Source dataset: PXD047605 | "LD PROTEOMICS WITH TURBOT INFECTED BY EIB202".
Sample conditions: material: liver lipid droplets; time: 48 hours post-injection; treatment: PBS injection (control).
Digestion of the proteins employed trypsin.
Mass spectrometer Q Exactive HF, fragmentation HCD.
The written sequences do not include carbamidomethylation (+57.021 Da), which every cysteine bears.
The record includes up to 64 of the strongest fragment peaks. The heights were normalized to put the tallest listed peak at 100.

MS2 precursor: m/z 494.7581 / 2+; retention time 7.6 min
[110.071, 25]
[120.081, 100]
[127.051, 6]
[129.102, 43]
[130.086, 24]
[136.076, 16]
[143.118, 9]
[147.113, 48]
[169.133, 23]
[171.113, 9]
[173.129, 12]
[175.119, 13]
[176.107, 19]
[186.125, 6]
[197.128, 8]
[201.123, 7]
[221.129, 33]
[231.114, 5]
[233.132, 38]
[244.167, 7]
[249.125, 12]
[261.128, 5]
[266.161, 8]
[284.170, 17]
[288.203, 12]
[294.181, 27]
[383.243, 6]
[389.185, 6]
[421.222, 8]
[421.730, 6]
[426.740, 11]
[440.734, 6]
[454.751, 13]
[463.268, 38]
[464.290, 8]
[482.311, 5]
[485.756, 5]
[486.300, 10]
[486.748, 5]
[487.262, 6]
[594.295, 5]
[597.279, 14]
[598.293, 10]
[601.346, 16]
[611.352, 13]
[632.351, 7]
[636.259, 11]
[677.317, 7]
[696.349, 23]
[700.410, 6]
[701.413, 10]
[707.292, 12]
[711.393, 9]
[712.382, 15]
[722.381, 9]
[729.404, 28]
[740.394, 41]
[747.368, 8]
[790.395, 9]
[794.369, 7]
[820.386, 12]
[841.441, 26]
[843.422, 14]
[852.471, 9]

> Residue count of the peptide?
Residues: 8.

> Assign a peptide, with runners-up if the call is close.
FTEEVVHK (confidence 99%)

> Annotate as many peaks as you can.
imm F at 120.081; y1+ at 147.113; y1-H2O+ at 129.102; y6+ at 740.394; a2+ at 221.129; y7+ at 841.441; imm H at 110.071; y1-NH3+ at 130.086; y2+ at 284.170; y5+ at 611.352; b2+ at 249.125; y6-H2O+ at 722.381; y2-H2O+ at 266.161; y7++ at 421.222; y3+ at 383.243; b2-H2O+ at 231.114; precursor-H2O++ at 485.756; y4+ at 482.311